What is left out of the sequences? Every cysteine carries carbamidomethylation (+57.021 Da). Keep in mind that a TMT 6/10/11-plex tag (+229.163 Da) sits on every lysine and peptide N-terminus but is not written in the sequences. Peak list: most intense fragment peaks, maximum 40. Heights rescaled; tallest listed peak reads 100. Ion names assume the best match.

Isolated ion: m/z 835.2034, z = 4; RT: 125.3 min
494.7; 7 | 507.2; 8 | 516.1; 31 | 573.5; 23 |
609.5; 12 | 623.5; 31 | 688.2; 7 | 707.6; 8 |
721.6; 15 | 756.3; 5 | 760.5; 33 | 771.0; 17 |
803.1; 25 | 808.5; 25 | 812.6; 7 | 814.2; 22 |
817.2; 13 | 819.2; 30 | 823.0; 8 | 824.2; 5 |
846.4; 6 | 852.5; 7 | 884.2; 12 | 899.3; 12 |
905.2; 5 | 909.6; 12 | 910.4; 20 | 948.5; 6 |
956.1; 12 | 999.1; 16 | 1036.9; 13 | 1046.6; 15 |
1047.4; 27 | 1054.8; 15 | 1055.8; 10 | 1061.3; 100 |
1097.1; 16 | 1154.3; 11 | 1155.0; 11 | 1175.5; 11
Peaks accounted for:
* 516.1 = y6++
* 573.5 = y7++ +D
* 760.5 = y10++ +VCD
* 899.3 = y12++ +YD
* 1047.4 = y15++ +PVV
* 688.2 = b4
* 623.5 = b7++ +LSK
* 721.6 = b9++ +PV
* 771.0 = b10++ +V
* 852.5 = b11++ +Y
* 910.4 = b12++ +D
* 1097.1 = b15++ +VCD
* 1155.0 = b16++ +D
Plausible peptides:
1. IESELSKPVVYDVCDDQEIQKR (99%)
Modifications: only the fixed ones; Formula: C137[13C]12H244N33[15N]3O47S; Mass error: +0.0 ppm; Intensity explained: 37%

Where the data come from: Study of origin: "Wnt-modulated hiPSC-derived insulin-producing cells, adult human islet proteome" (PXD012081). Sample source (organism): Homo sapiens. Sample details: run type: fraction series; material: hiPSC-derived pancreatic endocrine cells and adult pancreatic islets (mixed in TMT pool); extract: basic pH reversed-phase peptide fraction. The peptides come from proteins digested with trypsin. Instrument = Orbitrap Fusion; fragmentation = CID. The fragment scans are low resolution (about ±0.5 m/z).